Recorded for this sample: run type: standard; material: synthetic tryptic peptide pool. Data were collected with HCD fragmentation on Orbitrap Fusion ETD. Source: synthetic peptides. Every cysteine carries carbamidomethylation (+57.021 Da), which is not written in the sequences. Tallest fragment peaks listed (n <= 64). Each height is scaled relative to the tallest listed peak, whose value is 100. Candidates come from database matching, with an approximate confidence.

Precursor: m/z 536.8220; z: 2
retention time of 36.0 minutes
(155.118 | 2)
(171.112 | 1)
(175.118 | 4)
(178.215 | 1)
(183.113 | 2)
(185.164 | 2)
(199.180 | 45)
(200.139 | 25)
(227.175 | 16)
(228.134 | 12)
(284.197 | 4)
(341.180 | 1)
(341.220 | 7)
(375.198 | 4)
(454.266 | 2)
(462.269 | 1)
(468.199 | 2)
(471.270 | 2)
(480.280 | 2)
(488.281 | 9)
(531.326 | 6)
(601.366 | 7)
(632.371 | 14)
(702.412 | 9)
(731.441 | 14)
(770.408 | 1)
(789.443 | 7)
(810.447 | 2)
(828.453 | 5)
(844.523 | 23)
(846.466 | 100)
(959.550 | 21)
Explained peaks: y1 at 175.118, y3 at 375.198, y4 at 488.281, y5 at 601.366, y6 at 702.412, y7 at 789.443, y8 at 846.466, y9 at 959.550, y9^2+ at 480.280, b2 at 227.175, b3 at 284.197, y8-H2O at 828.453, b5-H2O at 454.266, a2 at 199.180, LG internal at 171.112
Match: ILGSTILAER, probability 0.99
PTMs: none | Formula: C47H85N13O15 | Mass error: +0.6 ppm | Explained intensity: 67% | Observed mass: 1071.629 Da
Further peaks fit a co-eluting peptide: NILVTGSVIR, charge 2, m/z 536.33; its peaks: b2 at 228.134, b3 at 341.220, y5 at 531.326, y6 at 632.371, y7 at 731.441, y8 at 844.523